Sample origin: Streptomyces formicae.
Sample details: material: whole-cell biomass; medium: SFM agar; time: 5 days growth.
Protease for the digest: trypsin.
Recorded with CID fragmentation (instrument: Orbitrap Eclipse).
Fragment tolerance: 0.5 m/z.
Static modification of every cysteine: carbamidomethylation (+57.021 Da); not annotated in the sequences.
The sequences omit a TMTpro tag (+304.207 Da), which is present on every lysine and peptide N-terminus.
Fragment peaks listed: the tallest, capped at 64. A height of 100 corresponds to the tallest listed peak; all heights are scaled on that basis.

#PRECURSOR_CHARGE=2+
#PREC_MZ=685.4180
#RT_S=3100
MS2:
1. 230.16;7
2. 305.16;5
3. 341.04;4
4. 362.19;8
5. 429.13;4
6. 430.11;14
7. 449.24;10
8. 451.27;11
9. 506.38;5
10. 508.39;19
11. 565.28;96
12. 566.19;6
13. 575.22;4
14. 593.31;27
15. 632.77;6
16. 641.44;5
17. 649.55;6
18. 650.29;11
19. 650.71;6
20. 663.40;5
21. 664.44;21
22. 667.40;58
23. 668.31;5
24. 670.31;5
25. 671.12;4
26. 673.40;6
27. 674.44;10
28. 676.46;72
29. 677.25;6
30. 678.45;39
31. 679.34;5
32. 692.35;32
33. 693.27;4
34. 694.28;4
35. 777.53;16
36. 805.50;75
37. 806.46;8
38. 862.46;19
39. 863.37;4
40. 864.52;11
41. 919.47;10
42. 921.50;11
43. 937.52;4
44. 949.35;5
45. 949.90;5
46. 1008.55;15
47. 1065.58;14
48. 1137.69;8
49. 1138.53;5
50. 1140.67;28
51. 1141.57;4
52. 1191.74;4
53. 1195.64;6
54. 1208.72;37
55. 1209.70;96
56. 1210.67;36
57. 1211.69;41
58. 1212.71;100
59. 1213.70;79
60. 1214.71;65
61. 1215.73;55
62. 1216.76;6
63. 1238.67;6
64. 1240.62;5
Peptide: GSGSVIGGK
Match confidence: confident
Could also be: -
Modifications: only the fixed ones | Formula: C47[13C]14H106N12[15N]4O18 | Calculated mass: 1368.8222 Da | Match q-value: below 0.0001 | Protein: Lipid II isoglutaminyl synthase (glutamine-hydrolyzing) subunit MurT (murT, A0A291Q1J9) | Residues: 32-40 | Protein's organism: Streptomyces formicae
Fragment annotation: 565.28 (y3); 805.50 (b6); 676.46 (precursor-18^2); 678.45 (y4); 692.35 (b5); 593.31 (b4); 508.39 (y2); 862.46 (b7); 777.53 (y5); 1008.55 (y8); 451.27 (y1); 864.52 (y6); 921.50 (y7); 449.24 (b2); 674.44 (b5-18); 919.47 (b8); 362.19 (b1); 806.46 (b6 isotope); 566.19 (y3 isotope); 679.34 (y4 isotope); 506.38 (b3); 575.22 (b4-18); 693.27 (b5 isotope); 863.37 (b7 isotope)